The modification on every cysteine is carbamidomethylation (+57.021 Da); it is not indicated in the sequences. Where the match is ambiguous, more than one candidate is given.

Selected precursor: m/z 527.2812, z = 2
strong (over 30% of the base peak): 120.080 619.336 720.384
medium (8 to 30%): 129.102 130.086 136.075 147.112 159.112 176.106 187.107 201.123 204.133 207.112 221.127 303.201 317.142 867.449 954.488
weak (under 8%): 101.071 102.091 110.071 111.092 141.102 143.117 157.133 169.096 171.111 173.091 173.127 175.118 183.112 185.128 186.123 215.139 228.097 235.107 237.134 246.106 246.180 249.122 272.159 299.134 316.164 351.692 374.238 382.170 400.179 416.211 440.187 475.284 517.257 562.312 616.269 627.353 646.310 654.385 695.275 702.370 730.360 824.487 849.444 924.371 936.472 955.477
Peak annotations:
* 120.080 = imm(F)
* 129.102 = y1-H2O
* 130.086 = y1-NH3
* 143.117 = int(AV-CO)
* 147.112 = y1
* 159.112 = a2
* 169.096 = b2-H2O
* 171.111 = int(AV)
* 173.091 = int(TA)
* 186.123 = y2-H2O
* 187.107 = b2
* 204.133 = y2
* 207.112 = int(SF-CO)
* 221.127 = int(FT-CO)
* 228.097 = int(TGS-H2O)
* 235.107 = int(SF)
* 246.106 = int(TGS)
* 249.122 = int(FT)
* 272.159 = int(TAV)
* 303.201 = y3
* 316.164 = b3-H2O
* 317.142 = int(GSTA)
* 351.692 = y8-H2O^2+
* 374.238 = y4
* 475.284 = y5
* 562.312 = y6
* 619.336 = y7
* 702.370 = y8-H2O
* 720.384 = y8
* 849.444 = y9-H2O
* 867.449 = y9
* 936.472 = y10-H2O
* 954.488 = y10
Best hit: VSFTGSTAVGK
Reliability: 0.99
Mods: none | Elemental formula: C46H76N12O16 | Error: -2.3 ppm | Share of listed intensity explained: 78% | Protein match: Succinate-semialdehyde dehydrogenase (DASC09_010350, A0AAV5QH55)

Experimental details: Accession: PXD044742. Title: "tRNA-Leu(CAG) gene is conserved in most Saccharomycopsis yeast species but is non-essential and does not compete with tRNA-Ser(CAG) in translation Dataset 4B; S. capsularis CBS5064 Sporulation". The sample comes from Saccharomycopsis capsularis. The sample: strain: CBS 5064; material: cells; treatment: sporulation conditions; medium: YM agar; time: 24 days at 25 °C. The enzyme used for digestion was trypsin. Data were collected on Q Exactive. Peaks come from MaxQuant's processed lists, in which most multiply charged fragments are given as 1+.